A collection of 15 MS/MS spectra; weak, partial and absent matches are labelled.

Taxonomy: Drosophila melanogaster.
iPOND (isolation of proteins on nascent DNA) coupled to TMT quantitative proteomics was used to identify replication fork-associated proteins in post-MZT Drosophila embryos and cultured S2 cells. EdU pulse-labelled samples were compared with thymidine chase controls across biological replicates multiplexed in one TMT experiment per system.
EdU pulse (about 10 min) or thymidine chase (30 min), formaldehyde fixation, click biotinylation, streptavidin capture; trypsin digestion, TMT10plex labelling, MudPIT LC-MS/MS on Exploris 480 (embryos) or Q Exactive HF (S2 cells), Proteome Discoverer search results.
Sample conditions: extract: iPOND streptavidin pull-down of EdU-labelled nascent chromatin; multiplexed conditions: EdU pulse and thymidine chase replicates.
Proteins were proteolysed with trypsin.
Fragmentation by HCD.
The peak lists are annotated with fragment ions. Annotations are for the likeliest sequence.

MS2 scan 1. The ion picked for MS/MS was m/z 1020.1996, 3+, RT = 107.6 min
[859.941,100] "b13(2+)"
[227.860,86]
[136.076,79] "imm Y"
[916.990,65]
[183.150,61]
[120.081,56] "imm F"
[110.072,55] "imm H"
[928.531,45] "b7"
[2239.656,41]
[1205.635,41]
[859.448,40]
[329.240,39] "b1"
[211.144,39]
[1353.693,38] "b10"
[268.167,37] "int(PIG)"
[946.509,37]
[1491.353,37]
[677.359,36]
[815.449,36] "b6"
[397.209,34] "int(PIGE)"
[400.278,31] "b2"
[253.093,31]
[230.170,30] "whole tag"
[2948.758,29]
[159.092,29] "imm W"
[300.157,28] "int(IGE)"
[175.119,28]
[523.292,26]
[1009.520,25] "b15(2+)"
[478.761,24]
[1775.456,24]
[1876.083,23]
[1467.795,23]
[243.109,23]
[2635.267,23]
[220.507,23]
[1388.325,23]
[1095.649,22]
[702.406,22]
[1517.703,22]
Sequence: [TMT6plex]-VAVSDNLYN[Deamidated]FIHDLWLQNAPIGELS (doubtful)

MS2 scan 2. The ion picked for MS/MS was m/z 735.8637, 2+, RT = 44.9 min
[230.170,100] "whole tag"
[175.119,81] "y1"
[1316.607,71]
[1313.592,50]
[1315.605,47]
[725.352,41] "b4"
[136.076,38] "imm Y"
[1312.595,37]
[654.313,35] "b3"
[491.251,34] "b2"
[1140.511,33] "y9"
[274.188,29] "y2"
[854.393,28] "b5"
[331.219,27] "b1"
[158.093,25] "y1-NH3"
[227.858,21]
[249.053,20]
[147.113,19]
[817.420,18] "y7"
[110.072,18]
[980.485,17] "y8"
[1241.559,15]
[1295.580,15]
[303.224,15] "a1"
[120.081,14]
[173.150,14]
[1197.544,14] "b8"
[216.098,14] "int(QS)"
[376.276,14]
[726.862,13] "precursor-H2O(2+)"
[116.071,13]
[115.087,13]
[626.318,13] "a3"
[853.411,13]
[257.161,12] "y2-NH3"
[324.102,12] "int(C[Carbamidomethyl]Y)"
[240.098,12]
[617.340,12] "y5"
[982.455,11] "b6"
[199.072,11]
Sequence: [TMT6plex]-TC[Carbamidomethyl]YAQ[Deamidated]QSQVR (fairly confident)
Mods: a TMT 6/10/11-plex tag on the N-terminus, carbamidomethylation on C2 and deamidation on Q5 | Explained intensity: 60% | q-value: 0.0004

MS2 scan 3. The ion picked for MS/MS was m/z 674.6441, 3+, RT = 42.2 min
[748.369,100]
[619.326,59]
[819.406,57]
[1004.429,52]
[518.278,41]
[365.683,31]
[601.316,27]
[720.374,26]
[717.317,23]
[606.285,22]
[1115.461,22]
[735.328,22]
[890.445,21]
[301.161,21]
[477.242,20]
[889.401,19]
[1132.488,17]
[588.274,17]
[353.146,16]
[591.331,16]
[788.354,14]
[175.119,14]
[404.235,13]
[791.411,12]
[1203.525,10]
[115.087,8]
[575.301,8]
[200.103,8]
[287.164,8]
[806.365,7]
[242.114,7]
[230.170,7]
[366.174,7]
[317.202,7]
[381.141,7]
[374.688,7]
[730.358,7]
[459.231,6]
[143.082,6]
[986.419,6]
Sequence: none found

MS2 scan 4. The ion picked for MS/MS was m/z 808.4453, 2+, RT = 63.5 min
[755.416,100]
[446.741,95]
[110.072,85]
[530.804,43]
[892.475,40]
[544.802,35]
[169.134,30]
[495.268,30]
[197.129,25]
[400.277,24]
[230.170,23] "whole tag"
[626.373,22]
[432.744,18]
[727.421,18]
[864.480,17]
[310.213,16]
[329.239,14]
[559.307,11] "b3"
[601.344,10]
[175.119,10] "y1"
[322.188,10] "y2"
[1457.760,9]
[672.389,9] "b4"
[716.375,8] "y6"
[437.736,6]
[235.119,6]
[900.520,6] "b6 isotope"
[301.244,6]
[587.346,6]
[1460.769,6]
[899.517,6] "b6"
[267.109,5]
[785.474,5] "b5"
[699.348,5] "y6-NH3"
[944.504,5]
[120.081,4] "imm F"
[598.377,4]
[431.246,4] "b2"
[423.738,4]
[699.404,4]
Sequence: [TMT6plex]-SNQILNPPAEFR isolated at M+1 (fairly confident)
Mods: a TMT 6/10/11-plex tag on the N-terminus | Explained intensity: 13% | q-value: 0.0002

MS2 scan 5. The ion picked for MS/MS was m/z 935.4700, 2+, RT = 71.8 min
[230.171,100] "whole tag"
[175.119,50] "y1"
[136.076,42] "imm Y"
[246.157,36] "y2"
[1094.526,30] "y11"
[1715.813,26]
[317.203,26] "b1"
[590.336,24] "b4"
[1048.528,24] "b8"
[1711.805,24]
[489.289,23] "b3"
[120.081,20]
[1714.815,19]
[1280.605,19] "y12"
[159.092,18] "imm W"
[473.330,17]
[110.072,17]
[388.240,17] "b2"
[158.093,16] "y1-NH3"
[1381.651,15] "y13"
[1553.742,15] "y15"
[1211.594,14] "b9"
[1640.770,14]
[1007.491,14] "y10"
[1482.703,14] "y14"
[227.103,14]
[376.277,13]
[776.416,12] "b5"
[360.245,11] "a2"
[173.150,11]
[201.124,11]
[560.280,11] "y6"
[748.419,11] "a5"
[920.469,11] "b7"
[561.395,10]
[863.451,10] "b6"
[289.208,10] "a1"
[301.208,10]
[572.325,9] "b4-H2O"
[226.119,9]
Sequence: [TMT6plex]-SATTWSGQYVGGAEAR (confident)
Mods: a TMT 6/10/11-plex tag on the N-terminus | Explained intensity: 73% | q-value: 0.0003

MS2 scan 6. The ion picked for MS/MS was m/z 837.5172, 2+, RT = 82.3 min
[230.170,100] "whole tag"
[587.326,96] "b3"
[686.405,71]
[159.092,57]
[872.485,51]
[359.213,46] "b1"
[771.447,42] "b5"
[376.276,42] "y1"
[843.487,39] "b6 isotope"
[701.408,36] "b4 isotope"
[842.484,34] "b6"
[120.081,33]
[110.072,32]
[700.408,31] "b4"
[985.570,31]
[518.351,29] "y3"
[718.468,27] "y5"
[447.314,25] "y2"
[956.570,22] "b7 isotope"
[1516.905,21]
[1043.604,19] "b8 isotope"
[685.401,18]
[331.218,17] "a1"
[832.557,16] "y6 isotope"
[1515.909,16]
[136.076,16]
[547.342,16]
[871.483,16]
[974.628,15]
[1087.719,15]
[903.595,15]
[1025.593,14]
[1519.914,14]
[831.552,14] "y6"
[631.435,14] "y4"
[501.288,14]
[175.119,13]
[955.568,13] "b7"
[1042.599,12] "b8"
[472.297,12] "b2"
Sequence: [TMT6plex]-ELDLAALSLAAK[TMT6plex] isolated at M+1 (confident)
Mods: a TMT 6/10/11-plex tag on the N-terminus and a TMT 6/10/11-plex tag on K12 | Explained intensity: 59% | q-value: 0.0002

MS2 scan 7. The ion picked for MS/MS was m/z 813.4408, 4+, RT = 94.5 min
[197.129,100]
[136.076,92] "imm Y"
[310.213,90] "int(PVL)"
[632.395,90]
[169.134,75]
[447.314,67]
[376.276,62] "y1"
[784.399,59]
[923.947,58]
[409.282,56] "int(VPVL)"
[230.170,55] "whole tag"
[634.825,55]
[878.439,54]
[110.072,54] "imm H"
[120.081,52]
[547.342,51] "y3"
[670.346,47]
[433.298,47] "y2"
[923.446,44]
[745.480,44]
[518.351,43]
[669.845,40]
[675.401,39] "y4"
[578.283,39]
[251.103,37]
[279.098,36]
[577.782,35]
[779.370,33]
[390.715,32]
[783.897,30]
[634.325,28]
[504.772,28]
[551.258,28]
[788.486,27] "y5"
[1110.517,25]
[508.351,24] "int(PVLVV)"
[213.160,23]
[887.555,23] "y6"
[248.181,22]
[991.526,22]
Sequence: VDIDEHSELALDYDVAAVPVLVVLQNGK[TMT6plex] (tentative)

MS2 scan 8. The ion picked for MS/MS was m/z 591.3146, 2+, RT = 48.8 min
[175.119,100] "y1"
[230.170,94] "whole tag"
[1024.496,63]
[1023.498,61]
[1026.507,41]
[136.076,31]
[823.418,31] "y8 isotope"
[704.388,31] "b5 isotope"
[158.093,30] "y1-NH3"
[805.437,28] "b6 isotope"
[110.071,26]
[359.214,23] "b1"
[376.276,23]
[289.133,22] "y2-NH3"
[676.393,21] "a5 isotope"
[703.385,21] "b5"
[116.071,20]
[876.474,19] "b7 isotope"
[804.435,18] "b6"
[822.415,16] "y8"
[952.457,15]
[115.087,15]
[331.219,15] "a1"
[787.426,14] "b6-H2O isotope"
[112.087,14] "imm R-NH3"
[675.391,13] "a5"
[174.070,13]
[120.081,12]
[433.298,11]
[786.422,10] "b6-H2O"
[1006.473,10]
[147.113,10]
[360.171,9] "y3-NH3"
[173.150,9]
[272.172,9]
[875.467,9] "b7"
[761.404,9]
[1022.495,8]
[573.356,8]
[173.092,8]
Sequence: [TMT6plex]-ESSGITAMR isolated at M+1 (confident)
Mods: a TMT 6/10/11-plex tag on the N-terminus | Explained intensity: 57% | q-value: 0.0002

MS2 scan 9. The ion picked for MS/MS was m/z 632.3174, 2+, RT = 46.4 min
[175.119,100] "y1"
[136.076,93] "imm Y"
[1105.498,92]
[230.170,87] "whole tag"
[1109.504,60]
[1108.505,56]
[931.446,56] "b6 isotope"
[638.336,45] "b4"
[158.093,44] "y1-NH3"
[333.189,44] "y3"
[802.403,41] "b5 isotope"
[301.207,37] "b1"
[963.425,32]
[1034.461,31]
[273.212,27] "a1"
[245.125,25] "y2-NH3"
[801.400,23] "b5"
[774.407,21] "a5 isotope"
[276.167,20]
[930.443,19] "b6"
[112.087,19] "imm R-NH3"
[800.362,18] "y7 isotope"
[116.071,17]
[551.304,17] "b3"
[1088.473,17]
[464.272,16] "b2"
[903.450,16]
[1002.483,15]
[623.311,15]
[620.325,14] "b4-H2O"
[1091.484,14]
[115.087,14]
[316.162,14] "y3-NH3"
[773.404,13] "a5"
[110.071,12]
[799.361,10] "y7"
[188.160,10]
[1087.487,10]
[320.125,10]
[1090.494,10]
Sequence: [TMT6plex]-AYSSYEASR isolated at M+1 (confident)
Mods: a TMT 6/10/11-plex tag on the N-terminus | Explained intensity: 64% | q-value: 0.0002

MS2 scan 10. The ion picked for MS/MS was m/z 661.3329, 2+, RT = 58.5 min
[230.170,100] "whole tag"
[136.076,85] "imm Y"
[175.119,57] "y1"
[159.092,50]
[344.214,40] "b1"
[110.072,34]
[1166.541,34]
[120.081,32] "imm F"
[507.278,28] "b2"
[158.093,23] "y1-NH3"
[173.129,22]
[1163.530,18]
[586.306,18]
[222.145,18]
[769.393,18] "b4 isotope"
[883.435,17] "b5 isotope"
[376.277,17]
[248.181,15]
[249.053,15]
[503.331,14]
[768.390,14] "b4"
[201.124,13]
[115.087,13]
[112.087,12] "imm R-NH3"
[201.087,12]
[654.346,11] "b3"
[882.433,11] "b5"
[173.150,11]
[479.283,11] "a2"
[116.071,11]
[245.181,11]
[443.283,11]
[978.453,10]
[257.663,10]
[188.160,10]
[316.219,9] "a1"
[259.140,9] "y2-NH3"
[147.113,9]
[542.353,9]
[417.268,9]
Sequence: [TMT6plex]-NYFNNYTR isolated at M+1 (confident)
Mods: a TMT 6/10/11-plex tag on the N-terminus | Explained intensity: 55% | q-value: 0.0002

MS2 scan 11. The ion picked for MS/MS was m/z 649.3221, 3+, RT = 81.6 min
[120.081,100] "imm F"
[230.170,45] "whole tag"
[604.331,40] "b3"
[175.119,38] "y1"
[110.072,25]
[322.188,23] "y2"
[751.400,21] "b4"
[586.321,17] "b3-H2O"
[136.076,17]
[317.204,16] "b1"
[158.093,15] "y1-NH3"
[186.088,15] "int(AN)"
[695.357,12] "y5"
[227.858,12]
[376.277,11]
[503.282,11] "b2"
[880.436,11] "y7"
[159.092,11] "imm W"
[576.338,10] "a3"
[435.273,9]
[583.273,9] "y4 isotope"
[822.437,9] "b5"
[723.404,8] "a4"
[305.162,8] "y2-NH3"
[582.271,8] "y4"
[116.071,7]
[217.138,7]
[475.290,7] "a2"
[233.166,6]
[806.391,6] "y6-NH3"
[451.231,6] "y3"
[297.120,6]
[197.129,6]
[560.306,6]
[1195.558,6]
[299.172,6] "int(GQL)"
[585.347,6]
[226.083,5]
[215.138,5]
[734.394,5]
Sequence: [TMT6plex]-SWTFANEGQLMEFR isolated at M+1 (confident)
Mods: a TMT 6/10/11-plex tag on the N-terminus | Explained intensity: 77% | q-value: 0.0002

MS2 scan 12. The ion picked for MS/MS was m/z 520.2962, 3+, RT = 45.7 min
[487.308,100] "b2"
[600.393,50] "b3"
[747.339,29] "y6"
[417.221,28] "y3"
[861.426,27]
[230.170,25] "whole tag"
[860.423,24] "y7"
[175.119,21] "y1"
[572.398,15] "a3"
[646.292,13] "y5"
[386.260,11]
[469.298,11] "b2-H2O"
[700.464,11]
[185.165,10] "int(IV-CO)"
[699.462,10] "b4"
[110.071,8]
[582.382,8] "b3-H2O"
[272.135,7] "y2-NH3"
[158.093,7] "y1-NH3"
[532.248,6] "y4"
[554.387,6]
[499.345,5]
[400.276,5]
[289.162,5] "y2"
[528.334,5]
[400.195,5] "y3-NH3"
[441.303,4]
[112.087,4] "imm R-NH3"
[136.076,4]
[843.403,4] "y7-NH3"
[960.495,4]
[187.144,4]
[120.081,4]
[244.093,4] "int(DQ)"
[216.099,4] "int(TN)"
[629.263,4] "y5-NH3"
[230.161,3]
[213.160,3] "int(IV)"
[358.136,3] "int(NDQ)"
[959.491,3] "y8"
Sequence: EK[TMT6plex]IVITNDQNR (confident)
Mods: a TMT 6/10/11-plex tag on K2 | Explained intensity: 80% | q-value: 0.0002

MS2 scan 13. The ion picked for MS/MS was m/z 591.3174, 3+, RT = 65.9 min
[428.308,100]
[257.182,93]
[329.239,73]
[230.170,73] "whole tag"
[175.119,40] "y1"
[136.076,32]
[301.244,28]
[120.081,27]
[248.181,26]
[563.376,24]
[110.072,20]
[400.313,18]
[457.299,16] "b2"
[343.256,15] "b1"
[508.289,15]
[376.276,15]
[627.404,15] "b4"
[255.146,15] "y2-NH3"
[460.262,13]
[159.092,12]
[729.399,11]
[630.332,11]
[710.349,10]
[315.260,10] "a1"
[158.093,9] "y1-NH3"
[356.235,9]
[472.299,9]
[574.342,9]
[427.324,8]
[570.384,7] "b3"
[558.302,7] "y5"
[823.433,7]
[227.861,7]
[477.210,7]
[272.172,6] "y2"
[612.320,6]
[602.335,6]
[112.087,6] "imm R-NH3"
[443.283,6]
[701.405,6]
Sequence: [TMT6plex]-LNLGPTDLC[Carbamidomethyl]TANPR isolated at M+1 (confident)
Mods: a TMT 6/10/11-plex tag on the N-terminus and carbamidomethylation on C9 | Explained intensity: 27% | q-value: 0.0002

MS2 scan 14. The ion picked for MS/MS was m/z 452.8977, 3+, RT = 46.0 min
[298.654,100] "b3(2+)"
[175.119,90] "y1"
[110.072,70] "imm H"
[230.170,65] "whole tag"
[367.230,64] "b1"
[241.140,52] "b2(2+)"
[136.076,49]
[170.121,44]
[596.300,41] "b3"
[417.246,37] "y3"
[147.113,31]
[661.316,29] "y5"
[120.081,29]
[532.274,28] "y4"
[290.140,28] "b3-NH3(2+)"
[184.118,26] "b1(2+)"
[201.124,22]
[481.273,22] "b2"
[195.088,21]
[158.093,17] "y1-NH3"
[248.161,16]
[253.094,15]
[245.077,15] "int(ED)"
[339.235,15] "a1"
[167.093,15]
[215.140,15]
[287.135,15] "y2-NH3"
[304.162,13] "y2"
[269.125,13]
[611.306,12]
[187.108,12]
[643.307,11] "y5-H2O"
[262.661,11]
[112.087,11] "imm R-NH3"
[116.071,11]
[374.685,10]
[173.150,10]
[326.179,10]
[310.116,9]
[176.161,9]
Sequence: [TMT6plex]-HNDVEDLER isolated at M+1 (confident)
Mods: a TMT 6/10/11-plex tag on the N-terminus | Explained intensity: 67% | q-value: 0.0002

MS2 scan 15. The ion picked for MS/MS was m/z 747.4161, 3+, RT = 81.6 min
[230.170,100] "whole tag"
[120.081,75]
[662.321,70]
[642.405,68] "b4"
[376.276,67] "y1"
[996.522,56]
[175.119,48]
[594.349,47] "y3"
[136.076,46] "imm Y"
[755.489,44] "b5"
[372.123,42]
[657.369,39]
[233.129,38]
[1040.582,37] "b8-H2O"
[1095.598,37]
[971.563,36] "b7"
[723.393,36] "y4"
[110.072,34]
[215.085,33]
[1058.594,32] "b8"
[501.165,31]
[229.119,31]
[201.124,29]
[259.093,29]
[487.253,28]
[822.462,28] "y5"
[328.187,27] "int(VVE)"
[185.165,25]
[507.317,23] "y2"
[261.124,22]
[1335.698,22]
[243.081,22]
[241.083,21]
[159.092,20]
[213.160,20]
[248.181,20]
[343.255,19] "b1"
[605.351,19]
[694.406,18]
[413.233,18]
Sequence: [TMT6plex]-IGIEITDSPYVVESMK[TMT6plex] isolated at M+1 (confident)
Mods: a TMT 6/10/11-plex tag on the N-terminus and a TMT 6/10/11-plex tag on K16 | Explained intensity: 42% | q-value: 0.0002